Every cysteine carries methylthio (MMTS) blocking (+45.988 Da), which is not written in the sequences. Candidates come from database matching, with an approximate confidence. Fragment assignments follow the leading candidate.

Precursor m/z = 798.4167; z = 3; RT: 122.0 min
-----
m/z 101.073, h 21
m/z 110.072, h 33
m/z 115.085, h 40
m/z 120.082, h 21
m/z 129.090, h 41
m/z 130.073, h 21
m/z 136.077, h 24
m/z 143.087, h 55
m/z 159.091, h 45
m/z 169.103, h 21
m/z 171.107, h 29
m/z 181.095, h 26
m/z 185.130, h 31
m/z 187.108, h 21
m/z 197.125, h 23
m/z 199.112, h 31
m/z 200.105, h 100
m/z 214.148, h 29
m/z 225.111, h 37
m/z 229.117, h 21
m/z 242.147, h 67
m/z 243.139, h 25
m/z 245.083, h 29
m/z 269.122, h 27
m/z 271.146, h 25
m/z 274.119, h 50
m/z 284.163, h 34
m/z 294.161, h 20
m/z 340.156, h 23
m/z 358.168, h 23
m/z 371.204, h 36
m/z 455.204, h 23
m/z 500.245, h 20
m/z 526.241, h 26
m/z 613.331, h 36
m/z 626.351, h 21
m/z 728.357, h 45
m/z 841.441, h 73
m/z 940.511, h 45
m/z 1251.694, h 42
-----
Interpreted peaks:
mz,ion
371.204,y3
500.245,y4
613.331,y5
728.357,y6
841.441,y7
940.511,y8
1251.694,y11
626.351,y11^2+
200.105,b3
526.241,b6-H2O
115.085,a2
229.117,int. LD
274.119,int. SW
110.072,imm. H
159.091,imm. W
Likeliest peptide: AAGASWIQLDEPTLVLDLESHK, fairly high
Modifications: none
Monoisotopic mass: 2392.2274 Da
Bonds covered: 8 of 21
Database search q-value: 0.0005
Neutral mass: 2392.228 Da
Residues whose order the peaks leave open: A1-G3, A4-E11, P12-L14, S20-K22

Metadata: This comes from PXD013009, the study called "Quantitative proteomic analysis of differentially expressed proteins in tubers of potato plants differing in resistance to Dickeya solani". The material is from Solanum tuberosum. Protease: trypsin. The measurements were made on Q Exactive.